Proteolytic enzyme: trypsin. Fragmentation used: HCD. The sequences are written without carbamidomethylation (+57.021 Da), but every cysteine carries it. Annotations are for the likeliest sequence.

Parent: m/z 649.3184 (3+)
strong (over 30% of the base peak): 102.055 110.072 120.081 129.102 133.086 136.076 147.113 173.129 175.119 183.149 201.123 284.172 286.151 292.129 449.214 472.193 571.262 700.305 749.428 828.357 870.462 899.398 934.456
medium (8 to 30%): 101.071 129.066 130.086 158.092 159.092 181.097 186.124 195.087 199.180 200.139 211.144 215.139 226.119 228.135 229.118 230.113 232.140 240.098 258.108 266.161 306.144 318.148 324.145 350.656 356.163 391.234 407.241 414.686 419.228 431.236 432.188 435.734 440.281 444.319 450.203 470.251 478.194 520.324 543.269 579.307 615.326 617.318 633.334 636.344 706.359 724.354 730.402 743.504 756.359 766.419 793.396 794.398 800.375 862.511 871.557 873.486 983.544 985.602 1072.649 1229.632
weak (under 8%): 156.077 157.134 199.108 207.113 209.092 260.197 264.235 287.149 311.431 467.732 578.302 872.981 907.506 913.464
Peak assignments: y1 = 147.113, y2 = 284.172, y3 = 470.251, y4 = 617.318, y5 = 730.402, y7 = 934.456, y7^2 = 467.732, b2 = 195.087, b4 = 472.193, b5 = 571.262, b6 = 700.305, b6^2 = 350.656, b7 = 828.357, b7^2 = 414.686, b8 = 899.398, b8^2 = 450.203, y1-H2O = 129.102, y1-NH3 = 130.086, y2-H2O = 266.161, y7-CH4SO = 870.462, y7-CH4SO^2 = 435.734, y8-CH4SO = 983.544, a5 = 543.269, int. LGM(ox) = 318.148, imm(Q) = 101.071, imm(E) = 102.055, imm(H) = 110.072, imm(F) = 120.081, imm(Y) = 136.076, imm(W) = 159.092
Possible sequences:
1. HGYNVEQALGM(ox)LFWHK | 99%
PTMs: oxidation on M11 | Molecular formula: C90H128N24O23S | Mass error: +1.5 ppm | Matched intensity: 46% | Order not shown by the fragments: H1-G2, Y3-N4, G10-M11